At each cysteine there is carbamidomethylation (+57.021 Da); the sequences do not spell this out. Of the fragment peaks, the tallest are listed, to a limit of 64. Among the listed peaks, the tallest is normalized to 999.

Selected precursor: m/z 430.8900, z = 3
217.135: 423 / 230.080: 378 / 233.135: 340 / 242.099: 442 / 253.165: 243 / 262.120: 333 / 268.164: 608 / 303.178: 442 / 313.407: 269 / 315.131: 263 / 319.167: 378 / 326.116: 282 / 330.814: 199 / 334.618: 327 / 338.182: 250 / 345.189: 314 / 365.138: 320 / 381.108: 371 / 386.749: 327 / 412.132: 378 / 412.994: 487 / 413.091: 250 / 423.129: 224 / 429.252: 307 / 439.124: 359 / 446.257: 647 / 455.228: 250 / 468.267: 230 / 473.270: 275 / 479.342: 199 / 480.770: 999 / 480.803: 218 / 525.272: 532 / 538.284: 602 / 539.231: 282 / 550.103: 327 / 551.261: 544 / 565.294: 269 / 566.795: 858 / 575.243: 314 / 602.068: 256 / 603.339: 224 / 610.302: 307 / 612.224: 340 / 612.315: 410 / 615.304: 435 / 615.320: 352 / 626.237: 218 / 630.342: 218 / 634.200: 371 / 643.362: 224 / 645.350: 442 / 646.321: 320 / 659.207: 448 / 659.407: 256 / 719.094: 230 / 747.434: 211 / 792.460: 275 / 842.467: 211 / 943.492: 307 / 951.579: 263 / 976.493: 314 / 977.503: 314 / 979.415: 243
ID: ASGDTGFGLRPGR (prob. 90%)
Monoisotopic mass: 1289.6476 Da
Matched intensity: 16%
Bond coverage: 4 of 12
Source protein: chorismate mutase (CCNA_02305, A0A0H3C8Q9)
Protein positions: 46-58
Protein's organism: Caulobacter vibrioides
Observed mass: 1289.648 Da
Order taken from the database: T5-R13
Interpreted peaks:
ion	m/z
y4-NH3	468.267
y9(2+)	480.770
y10(2+)	538.284
y11(2+)	566.795
y12(2+)	610.302
y8-NH3	842.467
y9-NH3	943.492

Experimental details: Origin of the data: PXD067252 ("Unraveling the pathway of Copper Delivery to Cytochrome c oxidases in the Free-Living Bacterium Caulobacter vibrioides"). The sample under study is from Caulobacter vibrioides NA1000. Sample conditions: strain: NA1000; material: whole cells. Proteins were proteolysed with trypsin. Measurements were performed with timsTOF Pro as the instrument.